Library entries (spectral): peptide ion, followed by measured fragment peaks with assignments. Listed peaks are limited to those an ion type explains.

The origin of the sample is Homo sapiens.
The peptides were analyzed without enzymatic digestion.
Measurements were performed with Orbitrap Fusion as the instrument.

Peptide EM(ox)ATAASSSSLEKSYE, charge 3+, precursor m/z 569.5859
102.055 19 a1
130.050 14 y1-H2O
136.076 29 imm(Y)
145.097 10 internal AT-CO
147.076 11 internal SS-CO
148.060 39 y1
173.092 13 internal AT
175.071 6 internal SS
201.123 8 internal SL
240.134 28 internal EK-H2O
258.144 9 internal EK
259.074 28 b2-H2O
277.085 12 b2
311.123 12 y2
330.111 20 b3-H2O
345.177 5 internal EKS
431.159 26 b4-H2O
449.169 7 b4
458.260 10 internal SLEK
502.196 46 b5-H2O
520.206 33 b5
526.251 51 y4
573.232 31 b6-H2O
591.243 42 b6
637.283 16 y5-H2O
655.293 100 y5
660.266 35 b7-H2O
678.276 8 b7
747.301 7 b8-H2O
768.378 47 y6
837.390 8 y7-H2O
855.407 60 y7
942.436 26 y8
1029.475 11 y9
Match probability: 99%